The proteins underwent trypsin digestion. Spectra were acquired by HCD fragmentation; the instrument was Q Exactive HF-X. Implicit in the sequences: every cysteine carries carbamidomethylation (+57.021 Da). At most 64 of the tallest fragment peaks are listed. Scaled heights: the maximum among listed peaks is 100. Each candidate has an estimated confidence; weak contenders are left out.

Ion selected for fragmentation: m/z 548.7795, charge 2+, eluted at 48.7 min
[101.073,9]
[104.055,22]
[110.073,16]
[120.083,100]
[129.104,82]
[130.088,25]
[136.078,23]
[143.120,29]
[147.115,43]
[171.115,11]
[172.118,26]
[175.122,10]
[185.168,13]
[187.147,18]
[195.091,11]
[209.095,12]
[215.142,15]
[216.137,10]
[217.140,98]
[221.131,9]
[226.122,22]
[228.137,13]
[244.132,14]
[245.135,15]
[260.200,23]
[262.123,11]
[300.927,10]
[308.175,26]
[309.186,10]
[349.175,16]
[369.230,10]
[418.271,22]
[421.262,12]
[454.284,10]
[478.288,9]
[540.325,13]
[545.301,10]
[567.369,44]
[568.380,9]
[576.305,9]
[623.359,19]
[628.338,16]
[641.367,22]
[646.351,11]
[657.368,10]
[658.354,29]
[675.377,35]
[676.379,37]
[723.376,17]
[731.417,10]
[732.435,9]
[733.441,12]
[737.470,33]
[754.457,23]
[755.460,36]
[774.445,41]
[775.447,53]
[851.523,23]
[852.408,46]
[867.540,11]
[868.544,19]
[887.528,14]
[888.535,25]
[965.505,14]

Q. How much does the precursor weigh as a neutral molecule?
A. 1095.544 Da, where the mass equals 2 times (m/z − 1.00728).

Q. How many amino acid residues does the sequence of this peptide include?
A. Residue count: 9.

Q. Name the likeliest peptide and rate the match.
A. MIEFNISDK
Probability correct: 99%
Other possibilities: none

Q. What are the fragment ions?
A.
| m/z | ion |
|---|---|
| 104.055 | M immonium |
| 120.083 | F immonium |
| 129.104 | y1-H2O |
| 130.088 | y1-NH3 |
| 147.115 | y1 |
| 217.140 | a2 |
| 244.132 | y2-H2O |
| 245.135 | b2 |
| 349.175 | y3 |
| 576.305 | y5 |
| 723.376 | y6 |
| 965.505 | y8 |
Another precursor seems to contribute: SKGPVATLLVQEGTLK, charge 3, m/z 547.67; its peaks: b2 216.137, y2 260.200, y4 418.271, b6 540.325, b7 641.367, y6 675.377, b8 754.457, y7 774.445, b9 867.540, y8 887.528